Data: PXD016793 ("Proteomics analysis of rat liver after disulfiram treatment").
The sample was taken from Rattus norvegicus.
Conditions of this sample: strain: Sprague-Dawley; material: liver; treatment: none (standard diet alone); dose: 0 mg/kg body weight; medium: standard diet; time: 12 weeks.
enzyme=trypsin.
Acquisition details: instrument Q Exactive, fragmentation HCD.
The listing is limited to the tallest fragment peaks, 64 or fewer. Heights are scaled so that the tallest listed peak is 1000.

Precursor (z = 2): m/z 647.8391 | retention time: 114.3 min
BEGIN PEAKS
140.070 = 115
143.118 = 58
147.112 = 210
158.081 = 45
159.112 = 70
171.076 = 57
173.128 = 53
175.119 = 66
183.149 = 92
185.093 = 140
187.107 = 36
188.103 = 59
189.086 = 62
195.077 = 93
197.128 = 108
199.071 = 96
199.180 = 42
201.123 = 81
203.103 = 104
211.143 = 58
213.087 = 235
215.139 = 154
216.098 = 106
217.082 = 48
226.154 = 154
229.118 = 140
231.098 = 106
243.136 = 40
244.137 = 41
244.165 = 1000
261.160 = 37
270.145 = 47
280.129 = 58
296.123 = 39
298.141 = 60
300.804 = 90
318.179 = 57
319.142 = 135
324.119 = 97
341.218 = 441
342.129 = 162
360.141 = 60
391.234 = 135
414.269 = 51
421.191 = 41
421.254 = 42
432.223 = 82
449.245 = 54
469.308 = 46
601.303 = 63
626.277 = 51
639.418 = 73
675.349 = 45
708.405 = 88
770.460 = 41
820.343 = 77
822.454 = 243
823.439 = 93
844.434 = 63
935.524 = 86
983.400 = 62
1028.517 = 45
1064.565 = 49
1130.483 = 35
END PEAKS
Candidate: ETEINGFLFPK (99%)
Molecular formula: C61H91N13O18; Precursor mass error: +2.4 ppm; Explained intensity: 45%; Backbone bonds with an ion: 7 of 10; Neutral mass: 1293.664 Da
Marked peaks:
y1	147.11
y2	244.17
y3	391.23
y6	708.41
y7	822.45
y8	935.52
y9	1064.57
b2	231.10
b3	360.14
y2-H2O	226.15
b2-H2O	213.09
b3-H2O	342.13
b6-H2O	626.28
a2	203.10
internal GFL	318.18
internal NGF	319.14
internal INGF	432.22